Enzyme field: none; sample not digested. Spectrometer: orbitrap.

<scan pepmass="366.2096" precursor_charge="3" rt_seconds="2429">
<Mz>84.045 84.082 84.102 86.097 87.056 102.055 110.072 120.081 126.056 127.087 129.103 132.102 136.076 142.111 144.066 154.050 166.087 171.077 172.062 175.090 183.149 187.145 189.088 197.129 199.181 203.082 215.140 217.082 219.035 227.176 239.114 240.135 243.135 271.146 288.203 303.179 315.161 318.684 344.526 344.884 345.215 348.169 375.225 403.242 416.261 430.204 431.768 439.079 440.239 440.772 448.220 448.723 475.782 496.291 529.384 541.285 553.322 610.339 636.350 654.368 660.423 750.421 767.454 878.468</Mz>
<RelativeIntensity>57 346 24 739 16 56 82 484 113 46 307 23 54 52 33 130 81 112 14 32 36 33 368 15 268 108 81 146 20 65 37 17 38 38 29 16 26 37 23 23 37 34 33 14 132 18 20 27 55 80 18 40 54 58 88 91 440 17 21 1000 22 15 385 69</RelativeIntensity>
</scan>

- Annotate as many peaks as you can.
  84.045 -> E-H2O immonium | 86.097 -> L/I immonium | 102.055 -> E immonium | 110.072 -> H immonium | 132.102 -> y1 | 187.145 -> int IT-CO | 189.088 -> a2 | 197.129 -> int IT-H2O | 199.181 -> int LI-CO | 215.140 -> int IT | 217.082 -> b2 | 227.176 -> int LI | 239.114 -> int TH | 243.135 -> int EL | 288.203 -> y2 | 318.684 -> y5-H2O^2+ | 375.225 -> y6-H2O^2+ | 416.261 -> y3 | 431.768 -> y7-H2O^2+ | 440.772 -> y7^2+ | 496.291 -> y8-H2O^2+ | 553.322 -> y4 | 654.368 -> y5 | 750.421 -> y6-NH3 | 767.454 -> y6

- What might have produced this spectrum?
    SELITHQRI | 99%

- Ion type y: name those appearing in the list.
  y1, y2, y3, y4, y5, y6 and y7.

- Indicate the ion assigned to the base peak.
  Ion y5 is the peak at m/z 654.368: the last 5 residues (THQRI), charge 1+.

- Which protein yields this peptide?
  Zinc finger protein 397 (ZNF397, Q8NF99), residues 438 to 446 (shared; other genes: 1).